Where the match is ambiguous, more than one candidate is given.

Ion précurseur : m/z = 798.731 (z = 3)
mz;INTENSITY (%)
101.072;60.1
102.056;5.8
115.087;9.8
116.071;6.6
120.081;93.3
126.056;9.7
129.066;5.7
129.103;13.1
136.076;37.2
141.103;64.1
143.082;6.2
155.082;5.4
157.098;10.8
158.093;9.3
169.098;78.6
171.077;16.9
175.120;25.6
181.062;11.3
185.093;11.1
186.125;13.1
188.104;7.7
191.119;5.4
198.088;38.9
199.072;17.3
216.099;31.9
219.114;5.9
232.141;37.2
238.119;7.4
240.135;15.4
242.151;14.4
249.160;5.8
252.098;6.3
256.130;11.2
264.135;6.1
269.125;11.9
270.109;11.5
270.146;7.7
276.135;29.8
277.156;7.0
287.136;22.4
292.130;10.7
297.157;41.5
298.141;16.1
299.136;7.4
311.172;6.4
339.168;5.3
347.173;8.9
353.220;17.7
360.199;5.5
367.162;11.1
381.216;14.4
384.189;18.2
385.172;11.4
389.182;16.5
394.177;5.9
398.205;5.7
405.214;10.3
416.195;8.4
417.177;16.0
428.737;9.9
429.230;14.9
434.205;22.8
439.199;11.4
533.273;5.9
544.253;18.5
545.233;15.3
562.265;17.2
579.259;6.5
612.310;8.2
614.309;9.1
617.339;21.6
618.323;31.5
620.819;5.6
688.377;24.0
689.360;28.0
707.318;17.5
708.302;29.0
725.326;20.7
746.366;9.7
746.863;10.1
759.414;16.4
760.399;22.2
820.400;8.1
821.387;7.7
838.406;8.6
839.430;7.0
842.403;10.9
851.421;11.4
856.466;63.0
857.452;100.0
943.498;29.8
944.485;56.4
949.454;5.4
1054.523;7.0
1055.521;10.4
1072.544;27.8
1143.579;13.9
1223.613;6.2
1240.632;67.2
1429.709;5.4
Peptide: QSAFQYLQSTPAQ[Deamidated]SPAAGTVQGR
How sure: 0.45
Next best: QSAFQYLQSTPAQSPAAGTVQ[Deamidated]GR 0.35
The peaks do not settle the modification site.
Annotated peaks (top candidate):
120.081 → F immonium
169.098 → internal-PA
1240.632 → y13
141.103 → internal-PA-28
856.466 → y9
101.072 → a1
297.157 → internal-PAAG
198.088 → b2-18
136.076 → Y immonium
232.141 → y2
216.099 → b2
276.135 → internal-FQ
943.498 → y10
708.302 → b6-17
1072.544 → y11
175.120 → y1
688.377 → y7
434.205 → b4
287.136 → b3
617.339 → y6
725.326 → b6
544.253 → b5-18
707.318 → b6-18
199.072 → b2-17
562.265 → b5
759.414 → y8
298.141 → internal-PAQ[Deamidated]
417.177 → b4-17
240.135 → internal-PAA
545.233 → b5-17
242.151 → internal-LQ
1143.579 → y12
269.125 → b3-18
270.109 → b3-17
385.172 → internal-PAQ[Deamidated]S
439.199 → internal-FQY
256.130 → internal-SPA
185.093 → internal-SP
157.098 → internal-SP-28
292.130 → internal-QY
1055.521 → y11-17
405.214 → internal-QYL
428.737 → y9^2
115.087 → internal-AA-28
158.093 → y1-17
347.173 → internal-AFQ
838.406 → b7
416.195 → b4-18
612.310 → y13-17^2
820.400 → b7-18
188.104 → a2
270.146 → internal-TPA
821.387 → b7-17
238.119 → internal-SPA-18
277.156 → internal-YL
1054.523 → y20^2
143.082 → internal-AA
1223.613 → y13-17
264.135 → internal-QY-28
533.273 → internal-QYLQ
219.114 → internal-AF
249.160 → internal-YL-28
129.066 → internal-AG
398.205 → internal-PAAGT
620.819 → y13^2
360.199 → y3
191.119 → internal-AF-28
949.454 → b8-17

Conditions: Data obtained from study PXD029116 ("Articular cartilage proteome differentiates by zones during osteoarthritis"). The sample is from Homo sapiens. Sample conditions: material: articular cartilage; extract: deep zone. Protein cleavage by trypsin. MS used: Q Exactive.